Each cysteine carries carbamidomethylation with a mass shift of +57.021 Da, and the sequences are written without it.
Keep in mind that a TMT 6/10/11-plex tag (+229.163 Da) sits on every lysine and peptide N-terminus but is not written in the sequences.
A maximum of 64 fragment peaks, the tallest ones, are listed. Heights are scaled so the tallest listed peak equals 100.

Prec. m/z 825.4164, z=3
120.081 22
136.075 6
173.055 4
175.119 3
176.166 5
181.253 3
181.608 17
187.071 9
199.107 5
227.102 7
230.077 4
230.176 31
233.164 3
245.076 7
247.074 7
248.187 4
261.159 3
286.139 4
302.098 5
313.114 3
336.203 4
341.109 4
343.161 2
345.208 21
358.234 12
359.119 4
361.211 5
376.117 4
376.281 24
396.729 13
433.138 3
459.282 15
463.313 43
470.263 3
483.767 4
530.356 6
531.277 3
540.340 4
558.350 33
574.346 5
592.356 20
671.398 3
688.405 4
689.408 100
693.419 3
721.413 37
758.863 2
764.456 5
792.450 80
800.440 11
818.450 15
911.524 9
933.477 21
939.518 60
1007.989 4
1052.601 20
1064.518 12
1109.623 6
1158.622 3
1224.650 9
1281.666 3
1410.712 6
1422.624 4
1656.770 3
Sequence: QTVYAFLGDGEMDEPESK
Reliability: near certain
PTMs: only the fixed ones | Elemental formula: C103[13C]8H170N22[15N]2O37S | Calculated mass: 2473.2089 Da | Error: +7.5 ppm | Bonds covered: 17 of 17
What each peak is: [(120.081, "immonium F"), (136.075, "immonium Y"), (173.055, "GD internal"), (187.071, "GE internal"), (199.107, "EP-28 internal"), (227.102, "EP internal"), (230.077, "GDG internal"), (233.164, "FL-28 internal"), (245.076, "DE internal"), (247.074, "MD internal"), (261.159, "FL internal"), (286.139, "LGD internal"), (302.098, "DGE internal"), (336.203, "y4-18^2"), (343.161, "LGDG internal"), (345.208, "y4^2"), (358.234, "b1"), (359.119, "GDGE internal"), (376.117, "EMD internal"), (376.281, "y1"), (433.138, "DGEM internal"), (459.282, "b2"), (463.313, "y2"), (530.356, "a3"), (540.340, "b3-18"), (558.350, "b3"), (574.346, "y3-18"), (592.356, "y3"), (671.398, "y4-18"), (689.408, "y4"), (693.419, "a4"), (721.413, "b4"), (764.456, "a5"), (792.450, "b5"), (800.440, "y5-18"), (818.450, "y5"), (911.524, "a6"), (933.477, "y6"), (939.518, "b6"), (1052.601, "b7"), (1064.518, "y7"), (1109.623, "b8"), (1224.650, "b9"), (1281.666, "b10"), (1410.712, "b11"), (1422.624, "y11"), (1656.770, "b13")]

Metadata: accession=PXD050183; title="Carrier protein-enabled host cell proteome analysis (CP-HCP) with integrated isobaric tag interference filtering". The sample originates from Escherichia coli. The sample: strain: DH5-alpha; material: cell lysate digest; medium: LB broth. Digestion was done with trypsin. Instrument: Orbitrap Fusion, HCD.